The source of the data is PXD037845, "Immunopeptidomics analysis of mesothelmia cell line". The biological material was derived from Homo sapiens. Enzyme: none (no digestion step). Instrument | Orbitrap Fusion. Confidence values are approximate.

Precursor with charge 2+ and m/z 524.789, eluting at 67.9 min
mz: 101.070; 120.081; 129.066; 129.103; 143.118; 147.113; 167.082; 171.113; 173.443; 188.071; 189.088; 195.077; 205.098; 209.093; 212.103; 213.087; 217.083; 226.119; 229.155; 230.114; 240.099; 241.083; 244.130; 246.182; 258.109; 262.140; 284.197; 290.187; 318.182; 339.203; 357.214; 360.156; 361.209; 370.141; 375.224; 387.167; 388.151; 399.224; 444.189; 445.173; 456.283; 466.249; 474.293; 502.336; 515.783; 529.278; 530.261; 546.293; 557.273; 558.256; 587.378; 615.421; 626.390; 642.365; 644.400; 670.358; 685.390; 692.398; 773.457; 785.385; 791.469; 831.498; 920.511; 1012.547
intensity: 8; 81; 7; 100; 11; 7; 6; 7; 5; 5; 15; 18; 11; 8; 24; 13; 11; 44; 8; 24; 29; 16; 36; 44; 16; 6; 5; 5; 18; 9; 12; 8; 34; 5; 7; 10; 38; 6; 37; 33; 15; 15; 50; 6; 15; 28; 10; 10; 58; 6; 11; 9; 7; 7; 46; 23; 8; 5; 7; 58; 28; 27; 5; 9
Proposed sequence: QEFGILDKV
Confidence: high
Alternative assignments: n/a
PTMs: none | Molecular formula: C48H77N11O15 | Share of listed intensity explained: 66% | Bonds covered: 8 of 8 | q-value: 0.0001 | Source protein: ATP-dependent Clp protease proteolytic subunit, mitochondrial (CLPP, Q16740) | Species: Homo sapiens | Measured neutral mass: 1047.563 Da
Peak annotations: 246.18 is y2 | 361.21 is y3 | 474.29 is y4 | 587.38 is y5 | 644.40 is y6 | 791.47 is y7 | 920.51 is y8 | 258.11 is b2 | 466.25 is b8++ | 229.16 is y2-NH3 | 456.28 is y4-H2O | 626.39 is y6-H2O | 773.46 is y7-H2O | 240.10 is b2-H2O | 241.08 is b2-NH3 | 387.17 is b3-H2O | 388.15 is b3-NH3 | 444.19 is b4-H2O | 445.17 is b4-NH3 | 557.27 is b5-H2O | 558.26 is b5-NH3 | 670.36 is b6-H2O | 785.39 is b7-H2O | 101.07 is a1 | 230.11 is a2 | 515.78 is parent-H2O++ | 143.12 is internal GI-CO | 171.11 is internal GI | 205.10 is internal FG | 244.13 is internal DK | 284.20 is internal GIL | 318.18 is internal FGI | 357.21 is internal LDK | 399.22 is internal GILD | 120.08 is imm F